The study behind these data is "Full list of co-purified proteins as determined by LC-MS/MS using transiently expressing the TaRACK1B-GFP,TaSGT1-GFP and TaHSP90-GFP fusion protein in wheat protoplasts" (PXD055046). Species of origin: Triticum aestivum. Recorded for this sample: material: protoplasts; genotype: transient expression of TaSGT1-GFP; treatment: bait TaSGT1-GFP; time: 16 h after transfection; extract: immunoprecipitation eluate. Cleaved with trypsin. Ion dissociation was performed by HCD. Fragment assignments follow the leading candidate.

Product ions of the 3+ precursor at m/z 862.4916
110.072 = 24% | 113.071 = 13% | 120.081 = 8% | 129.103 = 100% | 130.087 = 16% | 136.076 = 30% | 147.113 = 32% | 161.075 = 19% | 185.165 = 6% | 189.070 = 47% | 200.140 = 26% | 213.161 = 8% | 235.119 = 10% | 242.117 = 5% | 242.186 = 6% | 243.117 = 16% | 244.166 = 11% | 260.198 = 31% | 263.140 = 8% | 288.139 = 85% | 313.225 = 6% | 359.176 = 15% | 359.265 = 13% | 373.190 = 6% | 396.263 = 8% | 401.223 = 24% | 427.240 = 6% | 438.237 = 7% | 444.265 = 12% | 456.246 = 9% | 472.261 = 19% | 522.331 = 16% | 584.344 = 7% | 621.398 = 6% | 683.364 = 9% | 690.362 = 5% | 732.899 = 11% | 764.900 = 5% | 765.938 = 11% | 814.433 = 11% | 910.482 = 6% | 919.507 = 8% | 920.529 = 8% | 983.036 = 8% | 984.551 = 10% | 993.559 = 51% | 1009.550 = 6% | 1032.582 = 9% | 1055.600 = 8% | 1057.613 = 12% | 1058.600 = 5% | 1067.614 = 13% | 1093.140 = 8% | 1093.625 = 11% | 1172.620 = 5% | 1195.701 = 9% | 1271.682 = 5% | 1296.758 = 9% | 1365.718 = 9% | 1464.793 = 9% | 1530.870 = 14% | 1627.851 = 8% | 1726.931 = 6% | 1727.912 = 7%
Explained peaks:
m/z 147.113: y1 +K
m/z 260.198: y2 +L
m/z 359.265: y3 +V
m/z 522.331: y4 +Y
m/z 621.398: y5 +V
m/z 1067.614: y9
m/z 1195.701: y10 +K
m/z 1296.758: y11 +T
m/z 1530.870: y13 +PH
m/z 765.938: y13 2+
m/z 993.559: y18 2+
m/z 1057.613: y19 2+ +K
m/z 189.070: b2 +GM
m/z 288.139: b3 +V
m/z 401.223: b4 +L
m/z 472.261: b5 +A
m/z 1055.600: b11
m/z 983.036: b19 2+
m/z 1032.582: b20 2+ +V
m/z 129.103: y1-H2O
m/z 130.087: y1-NH3
m/z 242.186: y2-H2O
m/z 984.551: y18-H2O 2+
m/z 161.075: a2
m/z 444.265: a5
m/z 185.165: internal VL-CO
m/z 200.140: internal AK
m/z 213.161: internal VL
m/z 235.119: internal PH
m/z 242.117: internal PGS
m/z 263.140: internal VY
m/z 313.225: internal LAK
m/z 456.246: internal PGSIT
m/z 110.072: Imm-H
m/z 120.081: Imm-F
m/z 136.076: Imm-Y
Sequence: GMVLAKPGSITPHTKFEAVVYVLK
Estimated confidence: 0.99
Explained intensity: 76%
Bond coverage: 14 of 23
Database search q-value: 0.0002
Precursor neutral mass: 2584.453 Da
Order taken from the database: G1-M2, P7-T11, P12-H13, F16-V19